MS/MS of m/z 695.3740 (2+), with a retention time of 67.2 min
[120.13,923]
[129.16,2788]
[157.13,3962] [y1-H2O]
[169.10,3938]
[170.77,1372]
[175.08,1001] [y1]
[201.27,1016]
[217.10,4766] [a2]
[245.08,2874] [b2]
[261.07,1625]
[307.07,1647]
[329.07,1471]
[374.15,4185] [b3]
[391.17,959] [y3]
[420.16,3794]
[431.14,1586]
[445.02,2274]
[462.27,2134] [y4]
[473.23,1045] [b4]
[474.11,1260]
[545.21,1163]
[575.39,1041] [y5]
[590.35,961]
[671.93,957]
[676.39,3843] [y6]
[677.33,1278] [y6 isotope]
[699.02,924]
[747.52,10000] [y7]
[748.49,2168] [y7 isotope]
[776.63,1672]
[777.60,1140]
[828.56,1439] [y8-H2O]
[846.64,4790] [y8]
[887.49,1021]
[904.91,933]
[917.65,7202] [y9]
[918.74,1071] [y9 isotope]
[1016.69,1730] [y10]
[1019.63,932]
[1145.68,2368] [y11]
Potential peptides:
- LMEVAVATLATDR, near certain
Modified residues: none
Theoretical neutral mass: 1388.7334 Da
Backbone bonds with an ion: 10 of 12
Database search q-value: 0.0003
Stretches of unproven order: L1-M2, T11-D12

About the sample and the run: The specimen is from Methylorubrum extorquens PA1. Experimental condition: strain: PA1; material: bacterial cells. The sample was digested using trypsin. Data were collected with HCD fragmentation on Orbitrap Fusion. Expect fragment mass errors of up to 0.5 m/z.